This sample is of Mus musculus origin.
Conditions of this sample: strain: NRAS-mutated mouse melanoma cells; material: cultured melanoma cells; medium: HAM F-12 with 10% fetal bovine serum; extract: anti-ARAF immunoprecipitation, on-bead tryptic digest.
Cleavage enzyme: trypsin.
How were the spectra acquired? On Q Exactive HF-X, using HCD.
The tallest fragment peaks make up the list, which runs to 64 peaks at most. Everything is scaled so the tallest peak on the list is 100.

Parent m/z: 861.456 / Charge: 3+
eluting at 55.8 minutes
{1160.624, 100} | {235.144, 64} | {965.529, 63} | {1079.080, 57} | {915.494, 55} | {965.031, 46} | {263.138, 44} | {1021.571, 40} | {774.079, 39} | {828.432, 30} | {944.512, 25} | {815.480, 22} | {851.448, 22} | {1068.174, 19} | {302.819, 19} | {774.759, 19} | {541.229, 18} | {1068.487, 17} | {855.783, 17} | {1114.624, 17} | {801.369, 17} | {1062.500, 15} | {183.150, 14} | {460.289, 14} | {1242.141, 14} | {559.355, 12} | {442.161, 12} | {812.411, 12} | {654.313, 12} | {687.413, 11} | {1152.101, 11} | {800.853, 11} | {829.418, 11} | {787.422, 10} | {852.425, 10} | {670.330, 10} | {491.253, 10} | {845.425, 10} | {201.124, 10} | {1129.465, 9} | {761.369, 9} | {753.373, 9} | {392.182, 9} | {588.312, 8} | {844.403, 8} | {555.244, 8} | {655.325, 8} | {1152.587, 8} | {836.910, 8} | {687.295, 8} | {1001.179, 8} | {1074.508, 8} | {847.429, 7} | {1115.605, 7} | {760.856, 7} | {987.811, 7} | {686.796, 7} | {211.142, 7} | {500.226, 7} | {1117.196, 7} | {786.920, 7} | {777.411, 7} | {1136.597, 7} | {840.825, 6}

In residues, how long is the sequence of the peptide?
22 residues in total.

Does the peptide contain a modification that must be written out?
Negative.

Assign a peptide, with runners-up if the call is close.
1. VYYDLVKERSSQGLEQQVAITR 99%

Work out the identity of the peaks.
235.144 is a2; 263.138 is b2; 392.182 is int YDL; 442.161 is int YYD; 460.289 is y4; 491.253 is int YDLV; 541.229 is b4; 555.244 is int YYDL; 559.355 is y5; 654.313 is b5; 687.413 is y6; 753.373 is b6; 774.079 is y20+++; 786.920 is y14++; 787.422 is y14++ 13C; 815.480 is y7; 828.432 is y21+++; 851.448 is y15++; 855.783 is p-NH3+++; 915.494 is y16++; 944.512 is y8; 965.031 is y17++; 965.529 is y17++ 13C; 1021.571 is y18++; 1079.080 is y19++; 1114.624 is y10; 1152.101 is y20-NH3++; 1160.624 is y20++; 1242.141 is y21++